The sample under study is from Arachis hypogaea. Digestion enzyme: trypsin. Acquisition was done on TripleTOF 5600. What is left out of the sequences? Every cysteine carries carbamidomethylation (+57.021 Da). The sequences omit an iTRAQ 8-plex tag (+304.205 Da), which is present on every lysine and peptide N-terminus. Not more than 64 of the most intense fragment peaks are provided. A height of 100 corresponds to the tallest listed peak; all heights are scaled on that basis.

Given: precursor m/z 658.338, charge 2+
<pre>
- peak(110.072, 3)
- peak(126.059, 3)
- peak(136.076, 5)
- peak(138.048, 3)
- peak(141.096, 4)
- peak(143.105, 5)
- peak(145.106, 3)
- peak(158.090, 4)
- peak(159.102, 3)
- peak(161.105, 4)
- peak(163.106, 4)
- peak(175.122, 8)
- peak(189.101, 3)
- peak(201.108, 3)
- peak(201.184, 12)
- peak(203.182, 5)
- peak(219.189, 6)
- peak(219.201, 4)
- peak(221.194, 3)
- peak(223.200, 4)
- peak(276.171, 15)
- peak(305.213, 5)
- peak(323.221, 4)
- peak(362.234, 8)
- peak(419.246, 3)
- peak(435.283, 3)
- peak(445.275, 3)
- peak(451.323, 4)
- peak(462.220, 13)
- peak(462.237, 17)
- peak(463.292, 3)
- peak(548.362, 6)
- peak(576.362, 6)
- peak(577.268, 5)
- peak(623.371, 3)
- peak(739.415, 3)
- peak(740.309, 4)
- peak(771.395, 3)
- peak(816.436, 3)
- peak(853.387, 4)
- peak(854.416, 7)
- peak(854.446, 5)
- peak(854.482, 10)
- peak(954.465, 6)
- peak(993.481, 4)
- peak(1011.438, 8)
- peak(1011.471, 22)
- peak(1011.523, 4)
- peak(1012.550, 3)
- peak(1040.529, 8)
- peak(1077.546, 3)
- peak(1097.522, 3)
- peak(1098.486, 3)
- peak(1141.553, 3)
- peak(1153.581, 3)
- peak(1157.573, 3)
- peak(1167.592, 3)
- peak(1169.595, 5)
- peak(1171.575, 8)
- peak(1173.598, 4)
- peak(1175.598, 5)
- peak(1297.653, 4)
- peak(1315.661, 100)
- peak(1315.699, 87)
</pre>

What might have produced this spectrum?
GTLYDGETR (near certain)

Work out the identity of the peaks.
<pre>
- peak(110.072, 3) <?>
- peak(126.059, 3) <?>
- peak(136.076, 5) <imm(Y)>
- peak(138.048, 3) <?>
- peak(141.096, 4) <?>
- peak(143.105, 5) <?>
- peak(145.106, 3) <?>
- peak(158.090, 4) <y1-NH3>
- peak(159.102, 3) <?>
- peak(161.105, 4) <?>
- peak(163.106, 4) <?>
- peak(175.122, 8) <y1>
- peak(189.101, 3) <?>
- peak(201.108, 3) <?>
- peak(201.184, 12) <?>
- peak(203.182, 5) <?>
- peak(219.189, 6) <?>
- peak(219.201, 4) <?>
- peak(221.194, 3) <?>
- peak(223.200, 4) <?>
- peak(276.171, 15) <y2>
- peak(305.213, 5) <intact tag>
- peak(323.221, 4) <?>
- peak(362.234, 8) <b1>
- peak(419.246, 3) <?>
- peak(435.283, 3) <a2>
- peak(445.275, 3) <b2-H2O>
- peak(451.323, 4) <?>
- peak(462.220, 13) <?>
- peak(462.237, 17) <y4>
- peak(463.292, 3) <?>
- peak(548.362, 6) <a3>
- peak(576.362, 6) <b3>
- peak(577.268, 5) <y5>
- peak(623.371, 3) <?>
- peak(739.415, 3) <b4>
- peak(740.309, 4) <y6>
- peak(771.395, 3) <?>
- peak(816.436, 3) <?>
- peak(853.387, 4) <?>
- peak(854.416, 7) <?>
- peak(854.446, 5) <b5>
- peak(854.482, 10) <?>
- peak(954.465, 6) <y8>
- peak(993.481, 4) <?>
- peak(1011.438, 8) <?>
- peak(1011.471, 22) <?>
- peak(1011.523, 4) <?>
- peak(1012.550, 3) <?>
- peak(1040.529, 8) <b7>
- peak(1077.546, 3) <?>
- peak(1097.522, 3) <?>
- peak(1098.486, 3) <?>
- peak(1141.553, 3) <b8>
- peak(1153.581, 3) <?>
- peak(1157.573, 3) <?>
- peak(1167.592, 3) <?>
- peak(1169.595, 5) <?>
- peak(1171.575, 8) <?>
- peak(1173.598, 4) <?>
- peak(1175.598, 5) <?>
- peak(1297.653, 4) <?>
- peak(1315.661, 100) <?>
- peak(1315.699, 87) <?>
</pre>